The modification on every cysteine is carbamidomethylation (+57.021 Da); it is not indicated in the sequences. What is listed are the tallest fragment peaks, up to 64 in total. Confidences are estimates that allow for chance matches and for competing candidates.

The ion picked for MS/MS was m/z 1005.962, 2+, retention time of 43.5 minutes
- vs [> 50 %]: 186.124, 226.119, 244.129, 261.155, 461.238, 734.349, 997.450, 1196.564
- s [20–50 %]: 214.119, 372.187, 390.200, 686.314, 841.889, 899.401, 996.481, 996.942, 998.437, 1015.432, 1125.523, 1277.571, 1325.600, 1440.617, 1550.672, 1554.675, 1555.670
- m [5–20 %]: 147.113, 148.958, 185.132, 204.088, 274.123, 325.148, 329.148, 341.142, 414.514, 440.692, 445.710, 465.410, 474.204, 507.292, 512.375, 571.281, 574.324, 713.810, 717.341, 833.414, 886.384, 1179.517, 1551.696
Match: NVDKNDEAEYVCIAENK - 99%
Chemical formula: C83H131N23O33S
Matched intensity: 81%
Bonds covered: 15 of 16
Organism: Mus musculus
Observed mass: 2009.909 Da
Assignments:
* 147.113 = y1
* 186.124 = a2
* 214.119 = b2
* 244.129 = y2-NH3
* 261.155 = y2
* 274.123 = internal-CI
* 329.148 = b3
* 372.187 = y3-H2O
* 390.200 = y3
* 461.238 = y4
* 474.204 = internal-CIAE
* 571.281 = b5
* 574.324 = y5
* 686.314 = b6
* 734.349 = y6
* 833.414 = y7
* 841.889 = y14++
* 886.384 = b8
* 899.401 = y15++
* 996.481 = y8
* 996.942 = p-H2O++
* 997.450 = p-NH3++
* 1015.432 = b9
* 1125.523 = y9
* 1179.517 = y10-NH3
* 1196.564 = y10
* 1277.571 = b11
* 1325.600 = y11
* 1440.617 = y12
* 1550.672 = b13
* 1554.675 = y13
* 1555.670 = y13 isotope

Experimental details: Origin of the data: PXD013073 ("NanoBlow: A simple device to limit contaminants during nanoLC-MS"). Sample origin: Mus musculus. Conditions of this sample: material: brain tryptic digest; dose: 100 ng peptide injected. Protease: trypsin. Recorded with HCD fragmentation (instrument: Q Exactive).